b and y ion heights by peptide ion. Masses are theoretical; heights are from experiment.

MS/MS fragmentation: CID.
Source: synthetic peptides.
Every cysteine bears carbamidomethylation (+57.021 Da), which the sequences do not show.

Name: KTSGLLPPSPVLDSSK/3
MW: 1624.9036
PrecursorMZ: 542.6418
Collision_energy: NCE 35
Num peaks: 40
230.150 1 b2
234.145 1 y2
275.148 1 y5++
300.689 2 b6++
317.182 1 b3
321.177 3 y3
324.682 1 y6++
349.216 10 b7++
373.208 29 y7++
397.742 3 b8++
416.724 1 y8++
436.204 2 y4
441.258 9 b9++
465.251 1 y9++
487.287 13 b5
489.785 1 b10++
513.777 100 y10++
539.319 1 b11++
549.288 3 y5
570.319 6 y11++
595.861 2 b12++
600.372 90 b6
626.861 1 y12++
648.356 3 y6
653.374 1 b13++
655.372 1 y13++
696.890 1 b14++
697.424 2 b7
698.888 1 y14++
740.406 5 b15++
745.409 13 y7
749.412 1 y15++
794.477 1 b8
832.441 2 y8
881.509 10 b9
929.494 8 y9
978.562 1 b10
1026.547 2 y10
1077.630 1 b11
1139.631 1 y11

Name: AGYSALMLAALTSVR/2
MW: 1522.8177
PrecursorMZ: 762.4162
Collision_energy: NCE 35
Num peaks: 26
274.187 7 y2
292.129 1 b3
359.216 1 y7++
361.219 59 y3
379.161 2 b4
450.198 3 b5
462.267 89 y4
481.279 1 y9++
563.282 12 b6
575.351 54 y5
646.388 100 y6
694.323 51 b7
698.387 8 y13++
717.425 73 y7
807.407 38 b8
830.509 35 y8
878.444 71 b9
949.481 62 b10
961.550 32 y9
1062.565 74 b11
1074.634 20 y10
1145.671 15 y11
1163.613 57 b12
1232.703 18 y12
1250.645 4 b13
1349.713 5 b14

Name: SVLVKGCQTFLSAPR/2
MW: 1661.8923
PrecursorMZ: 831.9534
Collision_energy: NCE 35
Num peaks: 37
272.172 3 y2
300.192 15 b3
343.209 3 y3
396.224 1 y7++
399.260 10 b4
430.241 9 y4
436.737 1 b8++
460.253 3 y8++
487.260 1 b9++
527.355 2 b5
540.269 1 y9++
543.325 6 y5
560.795 1 b10++
584.377 4 b6
617.337 1 b11++
632.827 27 y11++
660.853 2 b12++
682.361 20 y12++
690.393 8 y6
696.371 1 b13++
738.903 28 y13++
744.407 3 b7
788.437 7 y14++
791.441 8 y7
872.466 2 b8
919.500 5 y8
973.514 1 b9
1079.530 12 y9
1120.582 3 b10
1136.552 100 y10
1233.666 6 b11
1264.647 26 y11
1320.698 9 b12
1363.715 5 y12
1391.735 5 b13
1476.799 1 y13
1488.788 1 b14

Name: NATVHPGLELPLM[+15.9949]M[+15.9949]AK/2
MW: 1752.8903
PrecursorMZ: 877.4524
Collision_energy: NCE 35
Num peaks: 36
287.135 1 b3
365.185 2 y3
386.203 3 b4
460.235 3 b9++
512.221 4 y4
523.262 39 b5
539.288 1 y9++
565.304 1 b11++
567.799 2 y10++
616.325 7 y11++
620.315 5 b6
625.305 4 y5
677.337 5 b7
684.854 31 y12++
695.363 1 b13++
722.358 22 y6
734.389 9 y13++
768.881 4 b14++
784.912 24 y14++
790.421 10 b8
804.400 21 b15++
820.431 16 y15++
835.442 16 y7
919.463 14 b9
964.484 5 y8
1032.547 27 b10
1077.568 3 y9
1129.600 2 b11
1134.590 12 y10
1231.642 100 y11
1242.684 4 b12
1368.701 19 y12
1389.719 3 b13
1467.770 1 y13
1536.755 1 b14
1607.792 7 b15

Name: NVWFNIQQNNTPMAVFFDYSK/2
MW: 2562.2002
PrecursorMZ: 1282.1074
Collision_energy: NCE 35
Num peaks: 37
397.208 4 y3
400.198 5 b3
512.235 10 y4
547.266 4 b4
653.313 1 y11++
659.304 17 y5
661.309 3 b5
710.334 2 y12++
767.356 1 y13++
774.393 17 b6
806.372 71 y6
831.385 1 y14++
895.414 2 y15++
902.452 5 b7
905.440 23 y7
951.956 1 y16++
976.477 18 y8
1008.978 4 y17++
1030.510 9 b8
1082.512 10 y18++
1107.518 5 y9
1144.553 7 b9
1175.552 41 y19++
1204.571 100 y10
1258.596 11 b10
1305.618 22 y11
1359.644 30 b11
1419.661 16 y12
1456.697 1 b12
1533.704 24 y13
1587.737 5 b13
1658.774 5 b14
1661.763 15 y14
1757.843 25 b15
1789.821 19 y15
1902.906 7 y16
1904.911 8 b16

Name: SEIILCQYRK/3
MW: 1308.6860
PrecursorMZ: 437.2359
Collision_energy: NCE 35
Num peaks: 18
147.113 1 y1
217.082 12 b2
297.672 1 y4++
303.214 1 y2
330.166 2 b3
377.687 2 y5++
434.229 1 y6++
443.250 1 b4
466.277 1 y3
490.771 23 y7++
547.313 100 y8++
556.334 1 b5
582.298 1 b9++
594.336 1 y4
611.834 1 y9++
716.365 1 b6
754.366 1 y5
867.451 1 y6

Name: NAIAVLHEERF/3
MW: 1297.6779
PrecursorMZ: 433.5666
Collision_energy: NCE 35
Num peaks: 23
166.086 6 y1
186.087 13 b2
226.119 1 y3++
299.171 17 b3
322.187 1 y2
359.169 2 y5++
360.214 1 b7++
370.208 1 b4
415.711 16 y6++
424.735 10 b8++
451.230 1 y3
465.246 8 y7++
469.277 1 b5
489.256 1 b9++
500.764 66 y8++
557.306 100 y9++
567.307 7 b10++
580.273 1 y4
582.361 1 b6
592.825 9 y10++
717.331 1 y5
719.420 1 b7
830.416 1 y6

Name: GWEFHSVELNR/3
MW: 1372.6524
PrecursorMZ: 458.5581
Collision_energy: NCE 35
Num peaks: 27
145.085 1 y2++
175.119 1 y1
244.108 18 b2
266.148 1 y4++
289.162 1 y2
329.143 1 b5++
359.198 1 y6++
373.151 2 b3
402.246 3 y3
422.193 6 b7++
427.728 3 y7++
486.714 3 b8++
501.262 12 y8++
520.219 1 b4
531.289 7 y4
543.256 1 b9++
565.783 100 y9++
600.278 1 b10++
630.357 1 y5
657.278 1 b5
717.389 1 y6
744.310 1 b6
843.378 1 b7
854.448 1 y7
972.421 1 b8
1001.516 1 y8
1085.505 1 b9

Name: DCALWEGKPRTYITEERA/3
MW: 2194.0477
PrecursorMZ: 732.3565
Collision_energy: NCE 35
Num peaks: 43
246.156 2 y2
276.065 3 b2
303.148 1 y5++
347.102 12 b3
375.199 10 y3
441.222 1 y7++
460.186 6 b4
480.716 1 b8++
504.241 1 y4
529.242 1 b9++
569.796 2 y9++
605.289 3 y5
607.293 1 b10++
618.323 32 y10++
646.265 5 b5
657.817 2 b11++
682.370 6 y11++
710.881 47 y12++
718.373 4 y6
739.348 1 b12++
775.308 48 b6
775.402 48 y13++
795.890 1 b13++
832.329 4 b7
846.414 2 b14++
868.442 100 y14++
881.436 2 y7
910.935 10 b15++
924.984 49 y15++
960.424 45 b8
960.502 45 y16++
975.457 4 b16++
982.484 2 y8
1040.518 1 y17++
1053.507 1 b17++
1057.477 1 b9
1138.585 1 y9
1213.578 1 b10
1235.638 1 y10
1314.626 1 b11
1363.733 1 y11
1477.689 1 b12
1549.797 1 y13

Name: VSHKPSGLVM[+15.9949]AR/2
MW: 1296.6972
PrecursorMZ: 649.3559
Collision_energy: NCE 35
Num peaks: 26
246.156 1 y2
324.167 13 b3
347.188 1 b7++
375.202 1 y7++
393.191 1 y3
423.729 1 y8++
452.262 26 b4
453.264 4 b9++
487.776 6 y9++
492.260 1 y4
549.314 1 b5
556.306 17 y10++
562.300 1 b11++
599.822 8 y11++
605.344 2 y5
636.346 1 b6
662.365 2 y6
693.368 1 b7
749.397 2 y7
806.452 1 b8
846.450 100 y8
905.520 1 b9
974.545 8 y9
1052.556 1 b10
1111.604 1 y10
1123.593 1 b11

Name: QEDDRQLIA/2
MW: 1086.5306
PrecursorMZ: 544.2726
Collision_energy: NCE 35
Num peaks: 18
203.139 9 y2
258.108 3 b2
316.223 1 y3
322.635 1 b5++
358.208 1 y6++
373.135 1 b3
386.665 1 b6++
443.207 37 b7++
488.162 1 b4
499.749 100 b8++
600.383 3 y5
644.263 2 b5
715.410 2 y6
772.322 2 b6
830.437 6 y7
885.406 16 b7
959.479 1 y8
998.490 1 b8